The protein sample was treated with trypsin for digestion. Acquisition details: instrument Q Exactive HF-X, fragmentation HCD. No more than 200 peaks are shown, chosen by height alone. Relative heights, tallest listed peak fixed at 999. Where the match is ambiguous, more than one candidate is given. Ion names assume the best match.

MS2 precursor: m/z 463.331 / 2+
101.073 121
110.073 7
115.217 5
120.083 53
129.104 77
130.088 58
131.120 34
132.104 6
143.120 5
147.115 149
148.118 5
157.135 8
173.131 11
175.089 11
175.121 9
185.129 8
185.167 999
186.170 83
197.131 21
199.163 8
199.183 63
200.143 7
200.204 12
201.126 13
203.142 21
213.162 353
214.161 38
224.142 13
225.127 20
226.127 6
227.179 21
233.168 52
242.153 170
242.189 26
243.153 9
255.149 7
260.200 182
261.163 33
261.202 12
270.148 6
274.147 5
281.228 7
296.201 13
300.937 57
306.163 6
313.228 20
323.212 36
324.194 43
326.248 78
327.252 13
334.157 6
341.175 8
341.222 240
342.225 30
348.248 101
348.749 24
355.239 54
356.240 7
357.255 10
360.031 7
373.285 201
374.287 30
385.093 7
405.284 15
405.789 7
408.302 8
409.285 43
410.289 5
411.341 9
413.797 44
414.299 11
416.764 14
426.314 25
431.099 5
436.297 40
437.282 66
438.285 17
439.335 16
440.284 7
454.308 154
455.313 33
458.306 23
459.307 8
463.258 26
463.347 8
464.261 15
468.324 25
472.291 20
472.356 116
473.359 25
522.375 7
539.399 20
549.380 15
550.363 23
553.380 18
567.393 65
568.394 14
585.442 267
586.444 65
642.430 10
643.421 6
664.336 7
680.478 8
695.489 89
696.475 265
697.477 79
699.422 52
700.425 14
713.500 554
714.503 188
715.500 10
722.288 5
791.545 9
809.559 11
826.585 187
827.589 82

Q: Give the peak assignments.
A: 101.07 -> Q immonium | 129.10 -> y1-H2O | 130.09 -> y1-NH3 | 147.12 -> y1 | 148.12 -> y1 M+1 | 185.17 -> a2 | 186.17 -> a2 M+1 | 199.18 -> int IL-CO | 213.16 -> b2 | 227.18 -> int IL | 242.15 -> int LQ | 242.19 -> y2-H2O | 260.20 -> y2 | 261.20 -> y2 M+1 | 313.23 -> a3 | 323.21 -> b3-H2O | 324.19 -> b3-NH3 | 326.25 -> int LVI | 327.25 -> int LVI M+1 | 341.22 -> b3 | 342.23 -> b3 M+1 | 355.24 -> int LQL | 356.24 -> int LQL M+1 | 357.26 -> y6^2+ | 373.29 -> y3 | 374.29 -> y3 M+1 | 405.28 -> y7-NH3^2+ | 405.79 -> y7-NH3^2+ M+1 | 413.80 -> y7^2+ | 414.30 -> y7^2+ M+1 | 426.31 -> a4 | 436.30 -> b4-H2O | 437.28 -> b4-NH3 | 438.29 -> b4-NH3 M+1 | 439.34 -> int LVIL | 454.31 -> b4 | 455.31 -> b4 M+1 | 472.36 -> y4 | 473.36 -> y4 M+1 | 553.38 -> b5 | 585.44 -> y5 | 586.44 -> y5 M+1 | 696.48 -> y6-NH3 | 697.48 -> y6-NH3 M+1 | 713.50 -> y6 | 714.50 -> y6 M+1 | 715.50 -> y6 M+2 | 809.56 -> y7-NH3 | 826.59 -> y7 | 827.59 -> y7 M+1

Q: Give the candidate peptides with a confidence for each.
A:
- VLQLVILK, 99%

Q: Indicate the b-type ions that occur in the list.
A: b2, b3, b4 and b5.

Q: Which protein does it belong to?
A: Class I SAM-dependent methyltransferase (KII88_02325, A0AB35FY10, Leuconostoc gelidum), residues 79 to 86 (other genes whose proteins hold it: 1).

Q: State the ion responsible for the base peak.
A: The identity of the m/z 185.167 peak is a2: the first 2 residues (VL), charge 1+, minus CO.

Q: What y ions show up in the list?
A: y1, y2, y3, y4, y5, y6 and y7.